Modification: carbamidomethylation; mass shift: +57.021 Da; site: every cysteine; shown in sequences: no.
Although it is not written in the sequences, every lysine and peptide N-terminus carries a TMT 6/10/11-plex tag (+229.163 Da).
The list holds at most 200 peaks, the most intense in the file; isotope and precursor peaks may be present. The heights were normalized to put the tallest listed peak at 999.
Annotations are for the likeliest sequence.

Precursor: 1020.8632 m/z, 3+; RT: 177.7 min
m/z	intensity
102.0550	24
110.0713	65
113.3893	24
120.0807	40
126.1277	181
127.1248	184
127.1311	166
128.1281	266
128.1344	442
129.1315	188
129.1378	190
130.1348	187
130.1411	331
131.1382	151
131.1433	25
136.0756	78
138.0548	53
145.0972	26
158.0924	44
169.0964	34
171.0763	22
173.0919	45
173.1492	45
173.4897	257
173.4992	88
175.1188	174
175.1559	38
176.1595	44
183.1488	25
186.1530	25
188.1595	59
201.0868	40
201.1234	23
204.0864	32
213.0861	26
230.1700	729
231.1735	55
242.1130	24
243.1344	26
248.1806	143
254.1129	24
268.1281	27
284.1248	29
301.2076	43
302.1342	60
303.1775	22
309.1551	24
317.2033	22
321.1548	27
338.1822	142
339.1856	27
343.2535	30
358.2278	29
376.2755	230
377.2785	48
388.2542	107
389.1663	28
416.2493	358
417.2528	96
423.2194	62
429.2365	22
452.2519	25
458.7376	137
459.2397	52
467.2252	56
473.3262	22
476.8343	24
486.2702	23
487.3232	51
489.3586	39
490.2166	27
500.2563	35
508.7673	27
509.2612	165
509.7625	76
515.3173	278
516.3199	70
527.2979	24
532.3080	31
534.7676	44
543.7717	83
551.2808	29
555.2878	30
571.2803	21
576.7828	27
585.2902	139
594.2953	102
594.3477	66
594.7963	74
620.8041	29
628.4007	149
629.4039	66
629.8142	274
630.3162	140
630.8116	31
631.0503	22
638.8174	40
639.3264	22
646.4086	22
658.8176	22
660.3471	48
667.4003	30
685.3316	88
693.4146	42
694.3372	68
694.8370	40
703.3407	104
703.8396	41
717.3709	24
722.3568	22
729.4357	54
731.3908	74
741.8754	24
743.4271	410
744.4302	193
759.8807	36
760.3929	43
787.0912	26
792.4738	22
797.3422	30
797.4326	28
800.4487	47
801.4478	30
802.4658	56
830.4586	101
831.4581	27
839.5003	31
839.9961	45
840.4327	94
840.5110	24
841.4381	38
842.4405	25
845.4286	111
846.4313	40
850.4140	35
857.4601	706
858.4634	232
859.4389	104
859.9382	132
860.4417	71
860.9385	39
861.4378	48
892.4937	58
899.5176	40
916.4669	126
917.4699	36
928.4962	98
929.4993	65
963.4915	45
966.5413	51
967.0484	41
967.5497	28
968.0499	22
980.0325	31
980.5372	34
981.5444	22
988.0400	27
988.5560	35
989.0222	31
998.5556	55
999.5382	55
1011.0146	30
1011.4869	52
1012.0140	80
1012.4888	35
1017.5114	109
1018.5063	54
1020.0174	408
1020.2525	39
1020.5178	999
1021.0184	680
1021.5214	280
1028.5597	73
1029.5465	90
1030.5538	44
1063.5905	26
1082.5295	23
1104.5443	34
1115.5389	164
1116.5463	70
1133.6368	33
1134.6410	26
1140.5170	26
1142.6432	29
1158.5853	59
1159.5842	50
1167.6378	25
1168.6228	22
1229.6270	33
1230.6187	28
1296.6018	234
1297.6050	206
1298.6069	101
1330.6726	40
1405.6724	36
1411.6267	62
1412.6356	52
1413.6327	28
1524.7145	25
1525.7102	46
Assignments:
* 102.0550 = immonium E
* 120.0807 = immonium F
* 126.1277 = reporter
* 127.1248 = reporter
* 127.1311 = reporter
* 128.1281 = reporter
* 128.1344 = reporter
* 129.1315 = reporter
* 129.1378 = reporter
* 130.1348 = reporter
* 130.1411 = reporter
* 131.1382 = reporter
* 131.1433 = reporter
* 158.0924 = y1-NH3
* 175.1188 = y1
* 230.1700 = intact tag
* 231.1735 = intact tag isotope
* 284.1248 = internal-TAE-H2O
* 301.2076 = b1
* 302.1342 = internal-TAE
* 303.1775 = y2
* 309.1551 = internal-PPN
* 389.1663 = internal-STAE
* 429.2365 = y7++
* 555.2878 = internal-PPNFV
* 571.2803 = y10-NH3++
* 660.3471 = b5
* 717.3709 = b6
* 840.4327 = y7-NH3
* 841.4381 = y7-NH3 isotope
* 842.4405 = y7-NH3 2nd isotope
* 845.4286 = b7
* 846.4313 = b7 isotope
* 857.4601 = y7
* 858.4634 = y7 isotope
* 916.4669 = b8
* 917.4699 = b8 isotope
* 928.4962 = y8
* 929.4993 = y8 isotope
* 1017.5114 = b9
* 1018.5063 = b9 isotope
* 1029.5465 = y9
* 1030.5538 = y9 isotope
* 1104.5443 = b10
* 1158.5853 = y10
* 1159.5842 = y10 isotope
* 1229.6270 = y11
* 1330.6726 = y12
* 1405.6724 = b13
Leading candidate: ATNGSGQATSTAELLVTAETAPPNFVQR
Probability: 99%
Could also be: none found
Molecular formula: C128[13C]4H215N36[15N]O46 | Intensity explained: 33% | Cleavages seen: 16 of 27 | Neutral mass: 3059.568 Da

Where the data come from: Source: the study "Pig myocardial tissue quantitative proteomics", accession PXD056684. The sample was prepared from Sus scrofa domesticus. Conditions of this sample: strain: Large White; material: myocardial tissue. Proteolytic enzyme: trypsin. For these measurements the instrument was Orbitrap Fusion and fragmentation was done by HCD.